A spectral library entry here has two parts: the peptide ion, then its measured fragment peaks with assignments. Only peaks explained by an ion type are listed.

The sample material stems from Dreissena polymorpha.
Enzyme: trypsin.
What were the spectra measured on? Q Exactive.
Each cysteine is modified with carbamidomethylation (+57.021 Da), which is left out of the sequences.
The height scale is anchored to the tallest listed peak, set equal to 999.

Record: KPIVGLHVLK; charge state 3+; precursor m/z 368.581
x 765.499, h 120, annotation y7
x 666.428, h 86, annotation y6
x 617.375, h 33, annotation internal-PIVGLH
x 608.413, h 32, annotation b6
x 496.325, h 31, annotation y4
x 478.311, h 32, annotation y4-H2O
x 407.240, h 100, annotation internal-VGLH
x 308.171, h 54, annotation internal-GLH
x 260.196, h 49, annotation y2
x 211.144, h 122, annotation b4-NH3++
x 147.113, h 177, annotation y1
x 130.087, h 115, annotation y1-NH3
x 129.102, h 421, annotation y1-H2O
x 110.072, h 299, annotation immonium H
x 105.066, h 61, annotation b2-NH3++
x 86.097, h 992, annotation immonium L/I
x 84.081, h 999, annotation immonium K-NH3
How sure: firm

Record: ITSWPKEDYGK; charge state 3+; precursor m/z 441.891
x 1022.488, h 71, annotation y8
x 836.414, h 741, annotation y7
x 818.403, h 63, annotation y7-H2O
x 739.363, h 127, annotation y6
x 690.308, h 68, annotation internal-PKEDYG
x 633.287, h 83, annotation internal-PKEDY
x 611.269, h 139, annotation y5
x 605.787, h 61, annotation y10++
x 593.256, h 27, annotation y5-H2O
x 555.268, h 26, annotation y9++
x 511.748, h 71, annotation y8++
x 503.234, h 37, annotation y8-NH3++
x 482.221, h 66, annotation y4
x 470.224, h 158, annotation b8-H2O++
x 418.710, h 185, annotation y7++
x 367.198, h 198, annotation y3
x 274.121, h 112, annotation internal-SW
x 246.124, h 222, annotation internal-SW-CO
x 226.155, h 126, annotation internal-PK
x 215.139, h 73, annotation b2
x 204.134, h 155, annotation y2
x 197.127, h 19, annotation b2-H2O
x 189.086, h 62, annotation internal-TS
x 187.144, h 168, annotation a2
x 186.123, h 32, annotation y2-H2O
x 161.091, h 71, annotation internal-TS-CO
x 159.092, h 999, annotation immonium W
x 147.113, h 150, annotation y1
x 136.075, h 275, annotation immonium Y
x 130.086, h 99, annotation y1-NH3
x 129.102, h 341, annotation y1-H2O
How sure: firm

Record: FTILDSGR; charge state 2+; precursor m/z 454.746
x 761.409, h 88, annotation y7
x 660.368, h 355, annotation y6
x 547.281, h 332, annotation y5
x 434.199, h 168, annotation y4
x 417.176, h 24, annotation y4-NH3
x 344.195, h 48, annotation b3-H2O
x 319.173, h 361, annotation y3
x 302.146, h 47, annotation y3-NH3
x 249.124, h 99, annotation b2
x 232.139, h 34, annotation y2
x 231.113, h 124, annotation b2-H2O
x 221.129, h 247, annotation a2
x 215.138, h 80, annotation internal-TI
x 215.116, h 20, annotation y2-NH3
x 203.066, h 93, annotation internal-DS
x 197.128, h 24, annotation internal-TI-H2O
x 187.144, h 100, annotation internal-TI-CO
x 185.056, h 115, annotation internal-DS-H2O
x 175.119, h 238, annotation y1
x 158.093, h 61, annotation y1-NH3
x 120.081, h 824, annotation immonium F
x 112.087, h 18, annotation immonium R-NH3
x 88.040, h 90, annotation immonium D
x 86.097, h 999, annotation immonium L/I
x 74.061, h 77, annotation immonium T
How sure: firm